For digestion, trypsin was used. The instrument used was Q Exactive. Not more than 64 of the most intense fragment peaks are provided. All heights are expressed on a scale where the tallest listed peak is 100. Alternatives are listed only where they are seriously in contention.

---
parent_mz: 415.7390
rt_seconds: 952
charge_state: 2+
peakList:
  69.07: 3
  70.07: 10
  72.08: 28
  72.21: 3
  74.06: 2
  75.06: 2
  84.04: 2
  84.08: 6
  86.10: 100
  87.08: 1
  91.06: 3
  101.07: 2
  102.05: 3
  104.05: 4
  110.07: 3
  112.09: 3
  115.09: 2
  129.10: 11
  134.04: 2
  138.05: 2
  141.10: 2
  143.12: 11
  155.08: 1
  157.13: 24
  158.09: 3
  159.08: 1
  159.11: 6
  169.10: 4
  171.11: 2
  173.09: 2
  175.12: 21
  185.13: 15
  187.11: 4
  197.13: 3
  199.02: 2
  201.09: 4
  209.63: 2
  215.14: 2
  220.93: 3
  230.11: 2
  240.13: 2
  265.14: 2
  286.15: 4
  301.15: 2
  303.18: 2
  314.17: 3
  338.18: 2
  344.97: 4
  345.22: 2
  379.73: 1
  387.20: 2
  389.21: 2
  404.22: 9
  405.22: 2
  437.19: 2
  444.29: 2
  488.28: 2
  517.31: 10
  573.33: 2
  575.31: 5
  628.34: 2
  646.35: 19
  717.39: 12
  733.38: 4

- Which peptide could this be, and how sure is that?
  IAEITQR
Assignment confidence: high

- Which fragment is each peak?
  175.12 y1, 303.18 y2, 404.22 y3, 517.31 y4, 646.35 y5, 717.39 y6, 185.13 b2, 314.17 b3, 158.09 y1-NH3, 286.15 y2-NH3, 387.20 y3-NH3, 628.34 y5-H2O, 157.13 a2, 173.09 int. AE-CO, 197.13 int. IT-H2O, 201.09 int. AE, 215.14 int. IT, 230.11 int. TQ, 74.06 Imm-T, 84.04 Imm-E-H2O, 86.10 Imm-L/I, 101.07 Imm-Q, 102.05 Imm-E, 112.09 Imm-R-NH3
Probably mixed in: VSASVVDR, 2+, precursor 416.73. Ions: 187.11 b2, 389.21 y3, 488.28 y4, 575.31 y5, 733.38 y7